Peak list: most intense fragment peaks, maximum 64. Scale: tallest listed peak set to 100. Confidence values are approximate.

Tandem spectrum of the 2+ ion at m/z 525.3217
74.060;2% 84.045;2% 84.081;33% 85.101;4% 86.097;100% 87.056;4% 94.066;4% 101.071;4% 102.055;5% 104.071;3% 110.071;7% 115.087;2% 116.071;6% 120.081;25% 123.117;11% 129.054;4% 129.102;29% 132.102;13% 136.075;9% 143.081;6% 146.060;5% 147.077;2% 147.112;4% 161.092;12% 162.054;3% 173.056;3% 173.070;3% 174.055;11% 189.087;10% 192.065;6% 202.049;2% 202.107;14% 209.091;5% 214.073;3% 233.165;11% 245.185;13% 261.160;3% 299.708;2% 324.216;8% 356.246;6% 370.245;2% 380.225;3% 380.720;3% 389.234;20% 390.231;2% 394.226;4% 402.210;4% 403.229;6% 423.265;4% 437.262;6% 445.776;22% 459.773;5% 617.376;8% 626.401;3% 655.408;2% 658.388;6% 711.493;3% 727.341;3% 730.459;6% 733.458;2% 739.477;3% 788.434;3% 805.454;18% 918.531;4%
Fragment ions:
ion	m/z
immonium T	74.060
immonium K-NH3	84.081
immonium L/I	86.097
immonium N	87.056
immonium F	120.081
y1	132.102
a2	161.092
b2	189.087
int FI-CO	233.165
y2	245.185
int FI	261.160
b7-H2O++	394.226
b7++	403.229
b8++	459.773
b6	658.388
y6	733.458
b7-NH3	788.434
b7	805.454
b8	918.531
Leading candidate: STKKNVFII
Est. probability: 0.99
Chemical formula: C49H84N12O13
Theoretical neutral mass: 1048.6281 Da
Bonds covered: 5 of 8
From protein: Transitional endoplasmic reticulum ATPase (VCP, P55072)
Position in protein: 612-620
Protein's organism: Homo sapiens
Measured neutral mass: 1048.629 Da
Order taken from the database: S1-T2, K4-V6

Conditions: Biological source: Homo sapiens. Experimental condition: material: kidney tumour tissue; clinical group: renal cell carcinoma; extract: HLA class I immunopeptides (W6/32 immunoprecipitation); fraction: 4. The peptides went into the measurement without being digested by a protease. These spectra were measured on Q Exactive HF.